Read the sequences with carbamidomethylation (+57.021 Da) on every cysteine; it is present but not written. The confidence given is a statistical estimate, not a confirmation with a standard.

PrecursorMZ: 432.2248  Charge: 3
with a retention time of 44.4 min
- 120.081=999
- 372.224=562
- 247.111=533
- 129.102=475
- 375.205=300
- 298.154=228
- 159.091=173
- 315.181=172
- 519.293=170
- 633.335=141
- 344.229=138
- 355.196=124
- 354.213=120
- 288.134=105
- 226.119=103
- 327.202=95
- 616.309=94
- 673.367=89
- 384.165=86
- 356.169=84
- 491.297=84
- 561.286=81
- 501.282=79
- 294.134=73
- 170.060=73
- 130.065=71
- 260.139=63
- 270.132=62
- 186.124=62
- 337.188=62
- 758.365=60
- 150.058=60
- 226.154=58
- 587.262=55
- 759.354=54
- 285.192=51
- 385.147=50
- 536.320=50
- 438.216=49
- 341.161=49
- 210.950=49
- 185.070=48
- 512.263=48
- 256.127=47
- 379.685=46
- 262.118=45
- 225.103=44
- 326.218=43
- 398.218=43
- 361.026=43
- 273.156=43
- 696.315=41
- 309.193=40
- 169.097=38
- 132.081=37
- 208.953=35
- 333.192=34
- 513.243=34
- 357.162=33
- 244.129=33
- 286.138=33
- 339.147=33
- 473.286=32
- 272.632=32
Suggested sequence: KGSVFNTWKPM [almost certain, 99%]
Elemental formula: C60H91N15O15S
Explained intensity: 66%
Bond coverage: 9 of 10
Protein: Pleckstrin (PLEK, P08567)
Protein's organism: Homo sapiens
Neutral mass: 1293.653 Da
Ion assignments: y1 (150.058), y2 (247.111), y3 (375.205), y4 (561.286), b2 (186.124), b3 (273.156), b4 (372.224), b5 (519.293), b6 (633.335), y4-NH3++ (272.632), y6-H2O (758.365), y6-NH3 (759.354), y6-H2O++ (379.685), b2-NH3 (169.097), b3-NH3 (256.127), b4-H2O (354.213), b4-NH3 (355.196), b5-H2O (501.282), b6-NH3 (616.309), a4 (344.229), a5 (491.297), internal GSV-H2O (226.119), internal KP (226.154), internal GSV (244.129), internal TW-CO (260.139), internal FN (262.118), internal TW (288.134), internal WK (315.181), Imm-F (120.081), Imm-W (159.091)

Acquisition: Sample species: Homo sapiens. Fragmentation was carried out by HCD.